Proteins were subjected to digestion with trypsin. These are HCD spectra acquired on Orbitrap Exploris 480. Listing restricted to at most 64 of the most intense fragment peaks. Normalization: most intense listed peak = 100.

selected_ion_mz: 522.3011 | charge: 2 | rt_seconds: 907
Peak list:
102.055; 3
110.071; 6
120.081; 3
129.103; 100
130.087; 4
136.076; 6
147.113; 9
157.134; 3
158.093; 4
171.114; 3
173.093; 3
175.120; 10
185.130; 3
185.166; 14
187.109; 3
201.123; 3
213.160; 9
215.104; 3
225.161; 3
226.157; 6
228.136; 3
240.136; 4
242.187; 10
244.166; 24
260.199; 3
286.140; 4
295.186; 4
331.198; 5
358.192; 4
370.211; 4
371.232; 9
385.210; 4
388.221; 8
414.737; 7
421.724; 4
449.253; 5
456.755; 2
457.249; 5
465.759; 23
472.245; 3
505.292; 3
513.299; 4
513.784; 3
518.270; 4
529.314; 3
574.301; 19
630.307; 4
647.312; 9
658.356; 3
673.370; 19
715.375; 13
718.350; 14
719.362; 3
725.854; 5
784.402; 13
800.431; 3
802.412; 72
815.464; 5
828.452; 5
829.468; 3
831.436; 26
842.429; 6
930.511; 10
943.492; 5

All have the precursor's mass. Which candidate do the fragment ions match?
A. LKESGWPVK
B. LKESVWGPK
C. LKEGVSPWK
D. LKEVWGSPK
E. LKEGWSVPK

Option: D; peptide: LKEVWGSPK.

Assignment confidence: confident
Explained peaks:
  147.11 y1
  244.17 y2
  331.20 y3
  388.22 y4
  574.30 y5
  673.37 y6
  802.41 y7
  930.51 y8
  465.76 y8++
  242.19 b2
  371.23 b3
  800.43 b7
  129.10 y1-H2O
  130.09 y1-NH3
  226.16 y2-H2O
  370.21 y4-H2O
  784.40 y7-H2O
  456.76 y8-H2O++
  457.25 y8-NH3++
  225.16 b2-NH3
  513.30 precursor-H2O++
  513.78 precursor-NH3++
  102.06 Imm-E